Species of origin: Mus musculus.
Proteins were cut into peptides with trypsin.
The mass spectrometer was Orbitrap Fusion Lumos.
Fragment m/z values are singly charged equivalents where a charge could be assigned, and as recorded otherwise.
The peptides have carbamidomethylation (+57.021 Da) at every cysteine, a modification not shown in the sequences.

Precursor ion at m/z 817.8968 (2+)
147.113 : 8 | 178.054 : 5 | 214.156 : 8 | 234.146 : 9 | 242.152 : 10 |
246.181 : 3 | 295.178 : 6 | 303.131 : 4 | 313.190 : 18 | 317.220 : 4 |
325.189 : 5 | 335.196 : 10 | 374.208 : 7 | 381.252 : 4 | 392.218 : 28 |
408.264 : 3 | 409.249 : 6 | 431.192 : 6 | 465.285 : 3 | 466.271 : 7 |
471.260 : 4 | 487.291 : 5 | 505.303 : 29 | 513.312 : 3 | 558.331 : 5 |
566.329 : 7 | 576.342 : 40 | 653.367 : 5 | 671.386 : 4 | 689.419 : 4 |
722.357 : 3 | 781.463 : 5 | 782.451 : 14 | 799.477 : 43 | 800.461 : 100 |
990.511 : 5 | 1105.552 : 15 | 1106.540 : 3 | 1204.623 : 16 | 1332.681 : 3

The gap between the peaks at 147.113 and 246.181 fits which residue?
Between the peaks lies a gap of 99.068, matching valine (V), for which the residue mass is 99.068.

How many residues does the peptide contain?
Peptide length = 15 residues.

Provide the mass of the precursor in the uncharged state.
From (m/z − 1.00728) × 2 we get 1633.779 Da.

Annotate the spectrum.
147.113: y1 | 246.181: y2 | 317.220: y3 | 990.511: y9 | 1105.552: y10 | 1204.623: y11 | 1332.681: y12 | 303.131: b3 | 431.192: b4 | 513.312: y5-H2O | 722.357: y13-NH3^2+

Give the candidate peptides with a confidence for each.
- SSQQVDDESKDVAVK - 99%

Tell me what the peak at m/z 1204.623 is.
Peak m/z 1204.623 -> y11: the last 11 residues (VDDESKDVAVK), charge 1+.

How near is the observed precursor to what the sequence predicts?
Theory gives m/z 817.8970; the error is then -0.3 ppm.

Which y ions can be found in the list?
y1, y2, y3, y9, y10, y11 and y12.

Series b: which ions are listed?
b3 and b4.